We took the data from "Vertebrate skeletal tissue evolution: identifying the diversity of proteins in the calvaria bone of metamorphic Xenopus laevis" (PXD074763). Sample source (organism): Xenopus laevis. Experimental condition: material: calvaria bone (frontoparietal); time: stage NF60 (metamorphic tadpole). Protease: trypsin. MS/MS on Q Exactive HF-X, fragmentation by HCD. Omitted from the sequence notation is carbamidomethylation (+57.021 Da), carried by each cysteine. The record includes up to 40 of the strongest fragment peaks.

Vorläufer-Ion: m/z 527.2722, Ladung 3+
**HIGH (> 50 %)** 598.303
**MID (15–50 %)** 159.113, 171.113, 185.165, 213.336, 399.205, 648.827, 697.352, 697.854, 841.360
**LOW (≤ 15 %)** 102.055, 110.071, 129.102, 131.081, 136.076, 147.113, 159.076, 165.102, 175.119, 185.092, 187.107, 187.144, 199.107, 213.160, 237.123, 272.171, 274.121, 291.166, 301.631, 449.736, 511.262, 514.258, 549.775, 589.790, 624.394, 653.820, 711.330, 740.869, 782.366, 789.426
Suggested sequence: VSPTPAENCPVRPR (high)
Modifications: only the fixed ones | Precursor mass error: +0.7 ppm | Neutral mass: 1578.795 Da | Specificity: one end was not made by the enzyme
Ion assignments: {"y10 2+": 598.303, "y12 2+ M+1": 697.854, "y12 2+": 697.352, "internal PT-CO": 171.113, "y11 2+": 648.827, "a2": 159.113, "y9 2+": 549.775, "y1": 175.119, "internal PT": 199.107, "b2": 187.107, "y10-NH3 2+": 589.790, "y8 2+": 514.258, "imm. E": 102.055, "y2": 272.171, "y13 2+": 740.869, "y7 2+": 449.736, "y5": 624.394, "internal SP": 185.092}